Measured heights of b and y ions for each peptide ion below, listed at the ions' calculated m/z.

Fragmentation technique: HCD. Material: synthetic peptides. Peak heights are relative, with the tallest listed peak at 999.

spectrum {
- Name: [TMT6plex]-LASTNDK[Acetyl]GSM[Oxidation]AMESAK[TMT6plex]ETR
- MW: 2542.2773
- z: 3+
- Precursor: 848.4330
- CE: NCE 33
175.12 ... 270 y1
276.17 ... 799 y2
343.25 ... 529 b1
405.21 ... 70 y3
414.29 ... 350 b2
417.26 ... 110 y5(2+)
460.77 ... 440 y6(2+)
501.28 ... 90 b7(2+)
529.79 ... 190 b8(2+)
573.30 ... 70 b9(2+)
590.81 ... 70 y8(2+)
602.37 ... 160 b4
626.33 ... 170 y9(2+)
682.34 ... 60 b11(2+)
716.41 ... 120 b5
771.88 ... 100 y12(2+)
831.44 ... 999 b6
856.93 ... 539 y13(2+)
920.54 ... 160 y6
1001.55 ... 200 b7
1049.58 ... 120 y7
1058.57 ... 140 b8
1065.50 ... 70 y17(2+)
1070.04 ... 150 b16(2+)
1101.02 ... 220 y18(2+)
1134.57 ... 210 b17(2+)
1145.60 ... 90 b9
1180.62 ... 110 y8
1185.09 ... 120 b18(2+)
1251.66 ... 120 y9
}

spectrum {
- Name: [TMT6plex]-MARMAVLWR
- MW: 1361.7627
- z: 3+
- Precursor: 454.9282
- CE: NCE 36
175.12 ... 999 y1
294.68 ... 529 b3(2+)
361.20 ... 420 y2
395.72 ... 260 b5(2+)
432.25 ... 270 b2
445.25 ... 529 b6(2+)
474.28 ... 629 y3
501.79 ... 849 y8(2+)
573.35 ... 549 y4
644.39 ... 699 y5
775.43 ... 509 y6
889.49 ... 250 b6
1002.57 ... 170 y8
}

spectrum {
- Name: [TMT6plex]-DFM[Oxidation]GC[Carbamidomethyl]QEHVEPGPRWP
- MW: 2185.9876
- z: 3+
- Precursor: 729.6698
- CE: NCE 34
116.07 ... 60 y1
302.15 ... 20 y2
345.20 ... 160 b1
355.19 ... 20 y6(2+)
492.27 ... 80 b2
537.78 ... 70 y9(2+)
555.30 ... 40 y4
602.30 ... 10 y10(2+)
612.33 ... 80 y5
625.76 ... 240 b8(2+)
639.30 ... 60 b3
675.29 ... 60 b9(2+)
696.32 ... 70 b4
709.38 ... 999 y6
739.82 ... 80 b10(2+)
788.34 ... 10 b11(2+)
838.42 ... 300 y7
856.35 ... 70 b5
937.49 ... 250 y8
984.41 ... 40 b6
1074.55 ... 100 y9
1113.45 ... 160 b7
1203.59 ... 30 y10
}

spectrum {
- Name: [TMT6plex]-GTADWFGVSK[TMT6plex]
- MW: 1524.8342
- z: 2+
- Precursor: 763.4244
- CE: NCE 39
287.19 ... 100 b1
376.28 ... 210 y1
388.24 ... 120 b2
459.28 ... 130 b3
463.31 ... 320 y2
562.38 ... 90 y3
574.30 ... 999 b4
619.40 ... 350 y4
760.38 ... 220 b5
766.47 ... 230 y5
907.45 ... 170 b6
952.55 ... 300 y6
964.47 ... 190 b7
1063.54 ... 140 b8
1067.57 ... 60 y7
1138.61 ... 40 y8
1150.57 ... 50 b9
}

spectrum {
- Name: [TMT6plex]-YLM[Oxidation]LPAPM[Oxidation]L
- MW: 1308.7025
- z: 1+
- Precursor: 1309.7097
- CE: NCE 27
376.19 ... 210 y3
393.23 ... 80 b1
506.32 ... 110 b2
544.28 ... 260 y5
653.35 ... 300 b3
657.36 ... 100 y6
766.44 ... 999 b4
804.40 ... 20 y7
863.49 ... 60 b5
917.48 ... 40 y8
934.53 ... 689 b6
1178.62 ... 70 b8
}

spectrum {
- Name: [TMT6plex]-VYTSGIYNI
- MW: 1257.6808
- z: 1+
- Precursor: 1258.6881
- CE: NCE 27
246.14 ... 10 y2
329.24 ... 270 b1
409.21 ... 30 y3
492.30 ... 300 b2
593.35 ... 330 b3
680.38 ... 260 b4
737.40 ... 400 b5
767.39 ... 20 y7
850.49 ... 999 b6
930.46 ... 80 y8
1013.55 ... 559 b7
1127.59 ... 400 b8
}

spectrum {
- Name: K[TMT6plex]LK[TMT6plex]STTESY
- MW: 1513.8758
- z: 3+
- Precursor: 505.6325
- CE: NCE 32
182.08 ... 420 y1
269.11 ... 280 y2
414.81 ... 250 b3(2+)
458.32 ... 130 b4(2+)
471.35 ... 70 b2
508.85 ... 250 b5(2+)
559.37 ... 340 b6(2+)
623.89 ... 999 b7(2+)
667.41 ... 370 b8(2+)
}